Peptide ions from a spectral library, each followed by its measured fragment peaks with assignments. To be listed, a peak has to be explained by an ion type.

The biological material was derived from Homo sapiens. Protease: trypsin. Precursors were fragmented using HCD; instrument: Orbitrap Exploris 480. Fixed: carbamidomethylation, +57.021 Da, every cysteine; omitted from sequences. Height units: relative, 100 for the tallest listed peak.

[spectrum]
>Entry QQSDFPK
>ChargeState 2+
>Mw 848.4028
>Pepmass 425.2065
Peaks
{120.08, 30%} imm(F)
{129.10, 54%} y1-H2O
{130.09, 24%} y1-NH3
{147.11, 49%} y1
{226.15, 20%} y2-H2O
{239.11, 11%} b2-H2O
{240.10, 30%} b2-NH3
{244.16, 100%} y2
{391.23, 27%} y3
{416.20, 24%} prec-H2O++
{441.17, 40%} b4-H2O
{506.26, 9%} y4
{593.29, 39%} y5
{704.33, 13%} y6-NH3
P(correct): 0.99

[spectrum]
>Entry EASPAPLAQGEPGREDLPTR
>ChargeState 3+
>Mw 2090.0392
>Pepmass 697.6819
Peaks
{141.10, 12%} int PA-CO
{155.08, 5%} int PG
{157.10, 5%} int SP-CO
{159.08, 3%} int AS
{169.10, 12%} int PA
{173.09, 13%} a2
{175.12, 11%} y1
{183.08, 8%} b2-H2O
{183.15, 13%} int PL-CO
{185.09, 9%} int SP
{201.09, 14%} b2
{201.12, 5%} int DL-CO
{211.14, 7%} int PL
{229.12, 3%} int DL
{238.12, 7%} int ASP-H2O
{256.13, 6%} int ASP
{270.11, 7%} b3-H2O
{282.18, 6%} int APL
{288.12, 3%} b3
{367.16, 9%} b4-H2O
{373.22, 3%} y3
{438.20, 3%} b5-H2O
{486.30, 36%} y4
{520.77, 17%} y9++
{601.32, 3%} y5
{613.80, 14%} y11++
{669.32, 4%} y12-NH3++
{677.83, 13%} y12++
{713.35, 39%} y13++
{769.89, 15%} y14++
{809.91, 5%} y15-NH3++
{818.42, 100%} y15++
{853.94, 19%} y16++
{902.47, 42%} y17++
{945.98, 12%} y18++
{1040.54, 3%} y9
P(correct): 0.99